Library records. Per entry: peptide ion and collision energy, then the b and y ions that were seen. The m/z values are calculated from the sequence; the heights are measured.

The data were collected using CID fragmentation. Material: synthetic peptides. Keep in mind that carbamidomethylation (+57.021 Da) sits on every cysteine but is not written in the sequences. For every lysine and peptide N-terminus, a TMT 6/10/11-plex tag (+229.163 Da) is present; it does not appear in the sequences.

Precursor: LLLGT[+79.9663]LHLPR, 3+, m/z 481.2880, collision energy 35
175.119 0.080 y1 / 261.661 1.000 y4 2+ / 272.172 0.470 y2 / 318.203 0.770 y5 2+ / 343.254 0.040 b1 /
385.256 0.860 y3 / 408.710 0.020 y6 2+ / 437.221 0.050 y7 2+ / 456.338 0.140 b2 / 493.763 0.020 y8 2+ /
522.315 0.730 y4 / 529.304 0.560 b7 2+ / 550.305 0.010 y9 2+ / 569.422 0.130 b3 / 585.846 0.250 b8 2+ /
626.444 0.130 b4 / 635.399 0.050 y5 / 807.458 0.010 b5 / 920.542 0.040 b6

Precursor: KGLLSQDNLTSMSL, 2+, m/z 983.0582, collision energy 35
538.254 0.021 y5 / 587.428 0.086 b1 / 600.871 1.000 b7 2+ / 644.450 0.054 b2 / 651.338 0.011 y6 /
657.893 0.613 b8 2+ / 714.435 0.699 b9 2+ / 757.534 0.204 b3 / 765.381 0.720 y7 / 808.475 0.731 b11 2+ /
870.618 0.258 b4 / 873.995 0.581 b12 2+ / 880.408 0.011 y8 / 917.511 0.850 b13 2+ / 957.650 0.086 b5 /
1085.708 0.097 b6 / 1095.499 0.021 y10 / 1200.735 0.323 b7 / 1314.778 0.065 b8 / 1378.688 0.011 y13 /
1427.862 0.129 b9 / 1528.910 0.021 b10

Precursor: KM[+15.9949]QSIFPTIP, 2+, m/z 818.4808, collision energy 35
427.255 0.040 y4 / 531.823 0.080 b5 2+ / 574.324 0.050 y5 / 587.428 0.020 b1 / 605.357 0.370 b6 2+ /
653.883 0.050 b7 2+ / 704.407 0.390 b8 2+ / 760.949 1.000 b9 2+ / 774.440 0.030 y7 / 1062.638 0.070 b5 /
1209.707 0.180 b6

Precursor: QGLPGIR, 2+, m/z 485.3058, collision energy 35
175.119 0.300 y1 / 288.203 0.020 y2 / 345.224 0.010 y3 / 358.229 0.250 b1 / 415.250 0.240 b2 /
442.277 0.290 y4 / 528.334 1.000 b3 / 555.361 0.050 y5 / 612.383 0.460 y6 / 625.387 0.010 b4 /
682.409 0.520 b5 / 795.493 0.430 b6

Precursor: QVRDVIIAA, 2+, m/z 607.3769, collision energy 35
274.176 0.010 y3 / 358.229 0.030 b1 / 364.716 0.300 b4 2+ / 414.250 0.070 b5 2+ / 457.297 0.130 b2 /
470.793 0.400 b6 2+ / 486.329 0.010 y5 / 527.335 0.920 b7 2+ / 562.853 1.000 b8 2+ / 728.425 0.050 b4 /
757.457 0.020 y7 / 827.494 0.030 b5 / 856.525 0.030 y8 / 940.578 0.150 b6 / 1053.662 0.080 b7

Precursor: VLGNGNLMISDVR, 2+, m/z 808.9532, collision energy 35
274.187 0.740 y2 / 329.239 0.219 b1 / 389.214 0.010 y3 / 442.323 0.146 b2 / 476.246 0.031 y4 /
499.344 0.052 b3 / 589.330 0.031 y5 / 613.387 0.104 b4 / 670.409 0.031 b5 / 720.371 0.052 y6 /
784.451 0.146 b6 / 833.455 0.042 y7 / 897.536 0.167 b7 / 947.498 0.021 y8 / 1004.519 0.083 y9 /
1028.576 0.188 b8 / 1118.562 0.062 y10 / 1141.660 0.156 b9 / 1175.584 0.240 y11 / 1228.692 0.042 b10 /
1288.668 0.271 y12 / 1343.719 1.000 b11 / 1442.787 0.052 b12

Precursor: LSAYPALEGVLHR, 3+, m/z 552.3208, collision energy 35
175.119 0.050 y1 / 291.180 0.090 y5 2+ / 312.178 0.170 y2 / 355.701 0.070 y6 2+ / 412.243 0.250 y7 2+ /
425.262 0.320 y3 / 430.286 0.010 b2 / 447.761 0.010 y8 2+ / 496.288 0.700 y9 2+ / 501.323 0.160 b3 /
524.330 0.160 y4 / 577.819 0.020 y10 2+ / 581.352 0.730 y5 / 613.338 0.020 y11 2+ / 656.854 0.010 y12 2+ /
664.387 1.000 b4 / 710.394 0.550 y6 / 740.922 0.130 b12 2+ / 823.478 0.230 y7 / 832.477 0.610 b6 /
894.516 0.080 y8 / 945.561 0.090 b7 / 991.568 0.040 y9 / 1074.603 0.040 b8 / 1131.625 0.030 b9 /
1343.777 0.010 b11

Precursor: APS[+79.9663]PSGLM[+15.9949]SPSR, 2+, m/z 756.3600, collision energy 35
301.207 0.320 b1 / 359.204 0.030 y3 / 398.260 0.010 b2 / 446.236 0.050 y4 / 557.734 0.040 y10 2+ /
565.258 0.080 b3 / 593.271 0.030 y5 / 606.260 0.040 y11 2+ / 662.311 0.040 b4 / 763.377 0.050 y7 /
806.365 0.010 b6 / 919.449 0.030 b7 / 947.461 1.000 y9 / 1066.484 0.030 b8 / 1114.460 0.120 y10 /
1211.513 0.270 y11

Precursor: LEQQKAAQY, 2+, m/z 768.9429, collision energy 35
343.254 0.050 b1 / 472.297 0.110 b2 / 543.340 0.160 b5 2+ / 578.858 0.300 b6 2+ / 600.355 0.100 b3 /
614.377 0.440 b7 2+ / 678.406 1.000 b8 2+ / 728.414 0.060 b4 / 809.472 0.080 y5 / 937.530 0.050 y6 /
1065.589 0.090 y7 / 1085.672 0.020 b5 / 1156.709 0.030 b6 / 1194.632 0.090 y8 / 1227.746 0.040 b7

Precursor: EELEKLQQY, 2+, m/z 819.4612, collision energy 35
359.213 0.080 b1 / 488.255 0.150 b2 / 544.324 0.220 b5 2+ / 600.866 0.220 b6 2+ / 601.339 0.150 b3 /
664.895 0.570 b7 2+ / 728.924 1.000 b8 2+ / 730.382 0.220 b4 / 908.540 0.170 y5 / 1037.583 0.090 y6 /
1087.640 0.080 b5 / 1150.667 0.120 y7 / 1200.724 0.090 b6 / 1279.710 0.080 y8 / 1328.783 0.060 b7

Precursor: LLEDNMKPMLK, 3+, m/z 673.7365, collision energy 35
343.254 0.260 b1 / 359.230 0.030 y4 2+ / 376.276 0.310 y1 / 456.338 0.190 b2 / 489.360 0.070 y2 /
537.859 0.820 y5 2+ / 585.381 0.220 b3 / 603.379 0.300 y6 2+ / 620.400 0.010 y3 / 651.878 0.480 b7 2+ /
660.401 1.000 y7 2+ / 700.408 0.900 b4 / 717.453 0.250 y4 / 765.925 0.010 b9 2+ / 782.436 0.370 y9 2+ /
814.451 0.430 b5 / 822.467 0.360 b10 2+ / 838.978 0.760 y10 2+ / 945.491 0.390 b6 / 1074.711 0.330 y5 /
1205.751 0.020 y6 / 1319.794 0.020 y7

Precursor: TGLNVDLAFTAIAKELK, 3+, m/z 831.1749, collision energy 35
331.218 0.140 b1 / 376.276 0.640 y1 / 388.239 0.151 b2 / 488.334 0.279 y4 2+ / 489.360 0.535 y2 /
501.323 0.302 b3 / 523.852 0.407 y5 2+ / 615.366 0.616 b4 / 618.402 0.582 y3 / 714.435 0.512 b5 /
739.971 0.395 y9 2+ / 775.490 0.279 y10 2+ / 832.032 0.058 y11 2+ / 889.545 0.582 y12 2+ / 937.561 0.674 b14 2+ /
939.079 0.221 y13 2+ / 942.546 0.314 b7 / 975.660 0.500 y4 / 996.101 0.291 y14 2+ / 1002.083 0.663 b15 2+ /
1013.583 0.512 b8 / 1046.697 0.744 y5 / 1052.643 0.174 y15 2+ / 1058.625 1.000 b16 2+ / 1081.153 0.500 y16 2+ /
1159.781 0.988 y6 / 1160.651 0.709 b9 / 1230.819 0.244 y7 / 1261.699 0.093 b10 / 1331.866 0.174 y8 /
1332.736 0.186 b11 / 1445.820 0.093 b12 / 1478.935 0.093 y9 / 1516.857 0.093 b13 / 1549.972 0.058 y10 /
1663.056 0.023 y11 / 1778.083 0.023 y12